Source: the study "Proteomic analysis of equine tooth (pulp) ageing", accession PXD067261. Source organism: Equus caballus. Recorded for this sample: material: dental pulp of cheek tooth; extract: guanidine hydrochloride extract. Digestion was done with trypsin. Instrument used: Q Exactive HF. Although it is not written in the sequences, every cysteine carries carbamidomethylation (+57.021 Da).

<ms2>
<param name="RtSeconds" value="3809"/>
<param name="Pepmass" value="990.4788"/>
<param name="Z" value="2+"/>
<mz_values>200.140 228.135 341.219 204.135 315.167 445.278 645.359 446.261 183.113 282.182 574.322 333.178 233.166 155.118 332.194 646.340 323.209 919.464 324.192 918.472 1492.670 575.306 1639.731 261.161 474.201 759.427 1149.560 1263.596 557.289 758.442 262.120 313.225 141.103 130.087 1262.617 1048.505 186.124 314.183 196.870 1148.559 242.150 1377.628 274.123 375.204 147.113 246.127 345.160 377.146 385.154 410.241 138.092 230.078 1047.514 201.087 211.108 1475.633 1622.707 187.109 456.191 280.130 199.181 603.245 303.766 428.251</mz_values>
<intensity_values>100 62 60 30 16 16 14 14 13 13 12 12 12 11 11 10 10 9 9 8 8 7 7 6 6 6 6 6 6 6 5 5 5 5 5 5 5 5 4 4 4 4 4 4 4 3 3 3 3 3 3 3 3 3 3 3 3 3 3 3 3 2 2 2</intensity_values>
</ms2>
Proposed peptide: NLLFN[Deamidated]DNTECLAELQGK
Confidence in the match: favoured
Other possibilities: NLLFNDN[Deamidated]TECLAELQGK (outside chance)
Protein: Lactotransferrin (LTF, O77811)
Taxon: Equus caballus
Neutral mass: 1978.943 Da
Fragment matches (top candidate):
147.11,y1
204.14,y2
332.19,y3
445.28,y4
574.32,y5
645.36,y6
758.44,y7
918.47,y8
1047.51,y9
1148.56,y10
1262.62,y11
1377.63,y12
1492.67,y13
1639.73,y14
228.14,b2
341.22,b3
130.09,y1-17
186.12,y2-18
187.11,y2-17
314.18,y3-18
315.17,y3-17
428.25,y4-17
557.29,y5-17
1475.63,y13-17
1622.71,y14-17
211.11,b2-17
323.21,b3-18
324.19,b3-17
200.14,a2
313.23,a3
201.09,internal AE
230.08,internal DN
233.17,internal LF-28
242.15,internal LQ
246.13,internal CL-28
261.16,internal LF
274.12,internal CL
345.16,internal CLA
474.20,internal ECLA
1149.56,y10 isotope